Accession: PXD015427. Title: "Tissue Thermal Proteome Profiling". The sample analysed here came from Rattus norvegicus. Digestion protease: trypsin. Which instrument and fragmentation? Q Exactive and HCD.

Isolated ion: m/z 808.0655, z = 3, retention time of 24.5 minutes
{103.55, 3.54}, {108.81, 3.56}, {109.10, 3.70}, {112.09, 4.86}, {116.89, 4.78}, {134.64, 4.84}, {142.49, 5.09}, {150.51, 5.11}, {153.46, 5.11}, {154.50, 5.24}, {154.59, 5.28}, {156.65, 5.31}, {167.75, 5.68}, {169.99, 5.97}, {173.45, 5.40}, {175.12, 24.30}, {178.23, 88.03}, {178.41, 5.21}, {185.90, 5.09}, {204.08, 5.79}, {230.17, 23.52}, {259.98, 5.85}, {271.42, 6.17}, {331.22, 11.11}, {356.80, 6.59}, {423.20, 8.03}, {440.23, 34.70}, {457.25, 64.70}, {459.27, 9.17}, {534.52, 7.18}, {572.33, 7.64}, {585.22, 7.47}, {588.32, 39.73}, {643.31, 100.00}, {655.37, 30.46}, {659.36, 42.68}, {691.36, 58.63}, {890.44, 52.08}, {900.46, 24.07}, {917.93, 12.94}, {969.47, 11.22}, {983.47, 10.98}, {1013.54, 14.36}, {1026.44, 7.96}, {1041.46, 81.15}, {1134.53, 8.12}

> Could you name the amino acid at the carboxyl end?
R, arginine.

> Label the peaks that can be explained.
y1 = 175.12; y4 = 457.25; y6 = 643.31; y10 = 1041.46; y18^2 = 917.93; b1 = 331.22; b2 = 459.27; b3 = 588.32; b4 = 659.36; b7 = 900.46; b8 = 1013.54; b11^2 = 691.36; b15^2 = 890.44; b17^2 = 983.47; y4-NH3 = 440.23; int PGEN[Deamidated]GE = 585.22; imm. R-NH3 = 112.09; intact tag = 230.17

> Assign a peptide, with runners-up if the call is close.
[TMT6plex]-TQEAPSGLPRDPGEN[Deamidated]GEPANR (prob. 0.99)

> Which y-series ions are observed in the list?
y1, y4, y6, y10 and y18.

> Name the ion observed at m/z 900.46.
The annotation at m/z 900.46 is b7, which stands for the first 7 residues (TQEAPSG), charge 1+.

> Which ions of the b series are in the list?
b1, b2, b3, b4, b7, b8, b11, b15 and b17.

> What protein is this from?
Zinc finger protein 646 (Zfp646, A0ABK0M1T0), residues 1694 to 1714.